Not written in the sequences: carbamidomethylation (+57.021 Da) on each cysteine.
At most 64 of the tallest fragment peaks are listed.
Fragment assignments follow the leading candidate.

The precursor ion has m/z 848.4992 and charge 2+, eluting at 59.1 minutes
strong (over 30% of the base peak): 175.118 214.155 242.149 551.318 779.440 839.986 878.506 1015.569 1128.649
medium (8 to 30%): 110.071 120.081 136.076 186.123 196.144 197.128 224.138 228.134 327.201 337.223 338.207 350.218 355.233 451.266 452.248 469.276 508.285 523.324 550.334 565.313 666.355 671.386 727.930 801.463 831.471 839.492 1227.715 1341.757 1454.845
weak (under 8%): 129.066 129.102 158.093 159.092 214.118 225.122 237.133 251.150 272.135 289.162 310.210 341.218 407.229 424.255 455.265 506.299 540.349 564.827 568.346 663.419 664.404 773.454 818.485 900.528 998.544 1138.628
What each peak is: 175.118 -> y1 | 289.162 -> y2 | 565.313 -> y4 | 666.355 -> y5 | 779.440 -> y6 | 878.506 -> y7 | 1015.569 -> y8 | 508.285 -> y8 2+ | 1128.649 -> y9 | 564.827 -> y9 2+ | 1227.715 -> y10 | 1341.757 -> y11 | 671.386 -> y11 2+ | 1454.845 -> y12 | 727.930 -> y12 2+ | 242.149 -> b2 | 355.233 -> b3 | 469.276 -> b4 | 568.346 -> b5 | 818.485 -> b7 | 158.093 -> y1-NH3 | 272.135 -> y2-NH3 | 998.544 -> y8-NH3 | 224.138 -> b2-H2O | 225.122 -> b2-NH3 | 337.223 -> b3-H2O | 338.207 -> b3-NH3 | 451.266 -> b4-H2O | 452.248 -> b4-NH3 | 550.334 -> b5-H2O | 551.318 -> b5-NH3 | 663.419 -> b6-H2O | 664.404 -> b6-NH3 | 801.463 -> b7-NH3 | 900.528 -> b8-NH3 | 214.155 -> a2 | 540.349 -> a5 | 839.492 -> precursor-H2O 2+ | 839.986 -> precursor-NH3 2+ | 186.123 -> int NV-CO | 214.118 -> int NV | 228.134 -> int LN | 237.133 -> int HV | 251.150 -> int LH | 327.201 -> int LNV | 341.218 -> int LLN | 350.218 -> int VLH | 110.071 -> immonium H | 136.076 -> immonium Y
Best match: QLLNVLHVITLYNR
Match confidence: 99%
Modifications: none | Theoretical neutral mass: 1694.9832 Da | Precursor error: +0.4 ppm | Intensity explained: 89% | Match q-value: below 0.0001 | Observed mass: 1694.984 Da | Residues the ladder does not order: Q1-L2, L11-Y12

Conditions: The peptides come from proteins digested with trypsin. Instrument used: Q Exactive. Fragmentation used: HCD.